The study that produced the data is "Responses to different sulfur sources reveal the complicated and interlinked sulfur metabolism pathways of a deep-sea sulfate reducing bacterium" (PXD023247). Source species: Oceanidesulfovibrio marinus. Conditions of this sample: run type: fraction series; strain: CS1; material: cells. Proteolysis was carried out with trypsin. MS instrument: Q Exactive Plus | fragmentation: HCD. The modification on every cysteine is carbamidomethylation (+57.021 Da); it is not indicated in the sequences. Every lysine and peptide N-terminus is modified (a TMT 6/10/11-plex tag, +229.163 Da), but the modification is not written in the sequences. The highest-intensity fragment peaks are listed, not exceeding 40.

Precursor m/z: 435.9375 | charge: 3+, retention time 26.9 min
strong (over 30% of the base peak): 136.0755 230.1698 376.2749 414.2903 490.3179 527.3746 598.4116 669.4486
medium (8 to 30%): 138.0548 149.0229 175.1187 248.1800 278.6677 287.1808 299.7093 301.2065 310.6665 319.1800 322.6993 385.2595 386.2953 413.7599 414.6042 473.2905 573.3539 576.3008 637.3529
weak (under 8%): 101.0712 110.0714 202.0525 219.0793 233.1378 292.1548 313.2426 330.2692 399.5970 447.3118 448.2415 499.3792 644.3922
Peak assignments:
376.2749	y1
490.3179	y2
637.3529	y3
319.1800	y3++
301.2065	b1
414.2903	b2
527.3746	b3
598.4116	b4
669.4486	b5
473.2905	y2-NH3
573.3539	y3-CH4SO
287.1808	y3-CH4SO++
310.6665	y3-NH3++
644.3922	y4-CH4SO
386.2953	a2
499.3792	a3
414.6042	prec-CH4SO+++
219.0793	internal-AM(ox)
230.1698	intact tag
Proposed sequence: AIIAAM(ox)NK - near certain
Modifications: oxidation on M6
Calculated monoisotopic mass: 1304.7892 Da
Share of listed intensity explained: 74%
Bond coverage: 7 of 7
Taxon: Oceanidesulfovibrio marinus
Precursor neutral mass: 1304.791 Da